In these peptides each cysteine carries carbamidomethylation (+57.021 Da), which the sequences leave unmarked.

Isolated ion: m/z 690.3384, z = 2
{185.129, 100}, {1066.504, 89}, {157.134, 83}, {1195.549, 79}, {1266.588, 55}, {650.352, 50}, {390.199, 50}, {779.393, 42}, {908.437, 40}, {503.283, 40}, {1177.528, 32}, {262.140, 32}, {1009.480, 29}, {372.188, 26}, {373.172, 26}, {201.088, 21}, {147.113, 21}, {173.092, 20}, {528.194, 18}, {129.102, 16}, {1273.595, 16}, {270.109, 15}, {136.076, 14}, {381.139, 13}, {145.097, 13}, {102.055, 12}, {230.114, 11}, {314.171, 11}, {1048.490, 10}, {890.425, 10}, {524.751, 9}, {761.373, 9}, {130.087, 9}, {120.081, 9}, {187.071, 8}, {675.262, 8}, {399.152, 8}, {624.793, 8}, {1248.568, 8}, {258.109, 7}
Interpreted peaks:
* 185.129 = b2
* 1066.504 = y9
* 157.134 = a2
* 1195.549 = y10
* 1266.588 = y11
* 650.352 = y5
* 390.199 = y3
* 779.393 = y6
* 908.437 = y7
* 503.283 = y4
* 1177.528 = y10-H2O
* 262.140 = y2
* 1009.480 = y8
* 372.188 = y3-H2O
* 373.172 = y3-NH3
* 201.088 = AE internal
* 147.113 = y1
* 173.092 = AE-CO internal
* 129.102 = y1-H2O
* 102.055 = imm(E)
* 314.171 = b3
* 1048.490 = y9-H2O
* 890.425 = y7-H2O
* 524.751 = y9-H2O++
* 130.087 = y1-NH3
* 120.081 = imm(F)
* 187.071 = EG internal
* 624.793 = y11-H2O++
* 1248.568 = y11-H2O
* 258.109 = AEG internal
Candidate: IAEGTEEFIQDK
Confidence in the match: very strong, 99%
Also possible: none
Modified residues: none | Mass error: +0.5 ppm | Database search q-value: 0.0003

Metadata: The sample analysed here came from Sordaria macrospora. The sample: material: mycelium; medium: biomalt maize medium (BMM), liquid; time: 3 days growth; extract: anti-TagRFP-T pulldown, in-gel tryptic digest. Proteolytic enzyme: trypsin. Instrument of acquisition: Q Exactive HF. Fragment peaks have been charge-reduced to 1+ wherever their charge could be determined.